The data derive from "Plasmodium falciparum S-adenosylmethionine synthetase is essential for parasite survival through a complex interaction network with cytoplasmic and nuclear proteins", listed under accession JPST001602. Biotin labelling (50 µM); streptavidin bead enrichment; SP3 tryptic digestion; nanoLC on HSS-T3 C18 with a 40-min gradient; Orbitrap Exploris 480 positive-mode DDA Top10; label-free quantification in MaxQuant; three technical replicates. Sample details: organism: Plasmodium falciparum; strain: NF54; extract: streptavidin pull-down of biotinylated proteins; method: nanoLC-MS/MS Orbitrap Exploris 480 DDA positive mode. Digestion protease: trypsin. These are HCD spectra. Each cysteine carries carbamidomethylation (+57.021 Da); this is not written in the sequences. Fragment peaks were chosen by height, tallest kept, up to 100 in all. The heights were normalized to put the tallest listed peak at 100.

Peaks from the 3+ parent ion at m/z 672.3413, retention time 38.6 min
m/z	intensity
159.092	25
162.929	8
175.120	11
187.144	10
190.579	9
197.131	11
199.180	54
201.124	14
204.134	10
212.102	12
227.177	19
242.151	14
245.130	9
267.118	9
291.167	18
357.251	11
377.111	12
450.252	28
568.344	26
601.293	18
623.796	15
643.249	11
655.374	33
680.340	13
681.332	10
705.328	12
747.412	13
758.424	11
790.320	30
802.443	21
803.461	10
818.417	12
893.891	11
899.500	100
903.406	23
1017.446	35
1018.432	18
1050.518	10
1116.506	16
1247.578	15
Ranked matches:
1. NEFHDFLNVPFSPNPLK, 99%
Mods: none
Elemental formula: C95H135N23O26
Calculated monoisotopic mass: 2013.9949 Da
Precursor mass error: +3.6 ppm
Share of listed intensity explained: 49%
Backbone bonds with an ion: 9 of 16
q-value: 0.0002
Measured neutral mass: 2014.002 Da
Order taken from the database: N1-D5, P13-N14, P15-K17
Assigned peaks: 197.13 (VP internal) | 212.10 (PN internal) | 245.13 (PF internal) | 357.25 (y3) | 450.25 (y8^2+) | 568.34 (y5) | 643.25 (b5) | 655.37 (y6) | 790.32 (b6) | 802.44 (y7) | 899.50 (y8) | 903.41 (b7) | 1017.45 (b8) | 1116.51 (b9)